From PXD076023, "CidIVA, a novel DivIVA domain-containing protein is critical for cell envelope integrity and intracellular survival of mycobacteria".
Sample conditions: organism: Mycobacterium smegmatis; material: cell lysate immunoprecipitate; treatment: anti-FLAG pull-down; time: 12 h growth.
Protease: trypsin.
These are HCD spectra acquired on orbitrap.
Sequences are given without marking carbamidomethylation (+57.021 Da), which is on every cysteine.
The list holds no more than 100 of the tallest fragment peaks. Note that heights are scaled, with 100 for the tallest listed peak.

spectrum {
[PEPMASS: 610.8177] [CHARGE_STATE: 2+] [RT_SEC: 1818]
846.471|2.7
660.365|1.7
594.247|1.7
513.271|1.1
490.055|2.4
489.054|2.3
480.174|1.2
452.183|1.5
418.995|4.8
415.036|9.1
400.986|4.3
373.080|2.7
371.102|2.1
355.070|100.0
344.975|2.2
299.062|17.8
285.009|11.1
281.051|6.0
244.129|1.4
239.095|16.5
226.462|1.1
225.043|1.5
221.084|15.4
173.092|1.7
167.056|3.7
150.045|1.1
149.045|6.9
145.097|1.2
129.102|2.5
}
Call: TAAMSVEAITAR
Confidence in the match: 0.75
Other contenders: other - 0.25
Measured neutral mass: 1219.621 Da
What each peak is:
145.10	a_2
173.09	b_2
244.13	b_3
660.37	y_6
846.47	y_8